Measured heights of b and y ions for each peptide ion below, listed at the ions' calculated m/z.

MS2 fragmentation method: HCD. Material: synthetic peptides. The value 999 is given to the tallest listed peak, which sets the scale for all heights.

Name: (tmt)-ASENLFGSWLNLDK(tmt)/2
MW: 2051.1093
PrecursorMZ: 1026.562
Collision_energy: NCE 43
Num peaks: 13
301.207 420 b1
376.276 999 y1
388.239 280 b2
491.303 220 y2
517.282 490 b3
604.387 90 y3
631.325 879 b4
718.430 170 y4
744.409 380 b5
831.514 110 y5
891.477 180 b6
948.499 190 b7
1035.531 140 b8

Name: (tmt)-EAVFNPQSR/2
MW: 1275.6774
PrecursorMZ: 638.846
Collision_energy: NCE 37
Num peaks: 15
175.119 519 y1
244.135 20 y4²⁺
262.151 130 y2
359.213 500 b1
390.210 30 y3
430.250 619 b2
487.262 400 y4
529.318 899 b3
601.305 130 y5
676.387 709 b4
748.374 280 y6
790.430 999 b5
847.442 250 y7
918.479 609 y8
1015.541 60 b7

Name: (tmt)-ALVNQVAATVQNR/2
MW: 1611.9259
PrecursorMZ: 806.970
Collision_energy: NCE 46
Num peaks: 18
175.119 270 y1
289.162 60 y2
301.207 999 b1
414.291 669 b2
417.220 50 y3
513.360 340 b3
516.289 50 y4
617.337 30 y5
627.403 240 b4
688.374 40 y6
755.461 340 b5
759.411 70 y7
854.530 70 b6
858.479 30 y8
925.567 40 b7
986.538 20 y9
1100.581 30 y10
1199.649 20 y11

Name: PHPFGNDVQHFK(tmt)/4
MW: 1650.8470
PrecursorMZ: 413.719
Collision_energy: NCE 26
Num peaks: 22
235.119 999 b2
240.124 40 b4²⁺
268.634 30 b5²⁺
296.515 30 y5³⁺
325.656 110 b6²⁺
330.705 500 y3²⁺
332.172 80 b3
376.276 819 y1
383.169 110 b7²⁺
394.734 230 y4²⁺
444.269 470 y5²⁺
479.240 130 b4
501.782 599 y6²⁺
523.344 739 y2
536.262 270 b5
558.804 220 y7²⁺
587.314 320 y8²⁺
650.305 60 b6
660.403 340 y3
660.849 70 y9²⁺
765.331 120 b7
788.462 70 y4

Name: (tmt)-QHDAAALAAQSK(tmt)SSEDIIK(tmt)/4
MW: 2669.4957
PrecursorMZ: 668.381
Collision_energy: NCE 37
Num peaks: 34
248.147 40 b2²⁺
305.661 360 b3²⁺
341.180 579 b4²⁺
358.229 30 b1
376.276 280 y1
376.698 999 b5²⁺
412.217 999 b6²⁺
468.759 200 b7²⁺
489.360 240 y2
495.288 40 b2
504.277 120 b8²⁺
539.796 20 b9²⁺
602.444 110 y3
610.315 70 b3
647.341 30 b11²⁺
681.352 50 b4
689.421 80 y8²⁺
717.471 60 y4
732.937 220 y9²⁺
752.389 100 b5
796.967 220 y10²⁺
823.426 190 b6
832.485 280 y11²⁺
846.513 40 y5
868.004 280 y12²⁺
913.002 20 b14²⁺
924.546 90 y13²⁺
933.545 20 y6
936.510 40 b7
960.064 30 y14²⁺
995.583 20 y15²⁺
1007.547 20 b8
1020.577 40 y7
1035.037 20 b16²⁺

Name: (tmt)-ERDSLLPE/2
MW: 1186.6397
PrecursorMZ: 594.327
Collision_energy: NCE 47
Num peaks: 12
148.060 50 y1
245.113 999 y2
358.197 30 y3
359.190 420 b4²⁺
415.732 120 b5²⁺
472.274 40 b6²⁺
515.314 60 b2
630.341 90 b3
673.340 50 y6
717.373 170 b4
830.457 150 b5
943.541 20 b6